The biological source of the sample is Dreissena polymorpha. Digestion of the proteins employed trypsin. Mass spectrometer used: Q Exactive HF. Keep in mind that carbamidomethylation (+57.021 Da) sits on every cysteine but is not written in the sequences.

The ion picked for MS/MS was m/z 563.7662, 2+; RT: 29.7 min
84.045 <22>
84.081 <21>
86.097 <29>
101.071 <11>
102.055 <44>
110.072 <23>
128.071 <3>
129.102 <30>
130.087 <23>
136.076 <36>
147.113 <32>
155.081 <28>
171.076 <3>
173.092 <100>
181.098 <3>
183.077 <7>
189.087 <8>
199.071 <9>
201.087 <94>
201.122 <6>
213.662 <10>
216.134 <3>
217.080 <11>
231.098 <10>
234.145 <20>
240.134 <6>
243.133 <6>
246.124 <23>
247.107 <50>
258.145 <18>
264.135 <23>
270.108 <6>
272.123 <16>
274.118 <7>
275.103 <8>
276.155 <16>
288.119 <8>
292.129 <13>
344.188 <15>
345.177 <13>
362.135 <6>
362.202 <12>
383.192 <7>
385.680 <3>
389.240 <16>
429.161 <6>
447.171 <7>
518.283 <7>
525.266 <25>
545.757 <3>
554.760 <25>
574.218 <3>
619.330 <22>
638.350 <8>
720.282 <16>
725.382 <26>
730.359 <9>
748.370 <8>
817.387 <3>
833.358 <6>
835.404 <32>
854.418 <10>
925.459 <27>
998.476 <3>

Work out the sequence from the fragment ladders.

Precursor m/z 563.7662, charge 2+, neutral mass 1125.518 Da.

y ladder, starting at 19.018 for water plus a proton, read from the C-terminus:
y1 147.113: +128.095 = K
y2 276.155: +129.042 = E
y3 389.240: +113.085 = L/I
y4 518.283: +129.043 = E
y5 619.330: +101.047 = T
y6 748.370: +129.040 = E
y7 835.404: +87.034 = S
y8 998.476: +163.072 = Y
End of the y ladder to MH+: 128.05 = Q

QYSETELEK, calculated mass 1125.519 Da, is the peptide that was matched. These steps cannot tell L from I.

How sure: firm
Fragment ions: 84.05 -> Imm-E-H2O; 84.08 -> Imm-K-NH3; 86.10 -> Imm-L/I; 101.07 -> a1; 102.06 -> Imm-E; 129.10 -> y1-H2O; 130.09 -> y1-NH3; 136.08 -> Imm-Y; 147.11 -> y1; 258.15 -> y2-H2O; 264.14 -> a2; 274.12 -> b2-H2O; 275.10 -> b2-NH3; 276.16 -> y2; 292.13 -> b2; 362.14 -> b3-NH3; 389.24 -> y3; 447.17 -> int SETE; 518.28 -> y4; 554.76 -> prec-H2O++; 619.33 -> y5; 720.28 -> b6-H2O; 730.36 -> y6-H2O; 748.37 -> y6; 817.39 -> y7-H2O; 835.40 -> y7; 998.48 -> y8
Further peaks fit a co-eluting peptide: AEAESLYQSK, charge 2, m/z 563.27; its peaks: 201.09 -> b2; 234.15 -> y2; 272.12 -> b3; 362.20 -> y3; 525.27 -> y4; 638.35 -> y5; 725.38 -> y6; 925.46 -> y8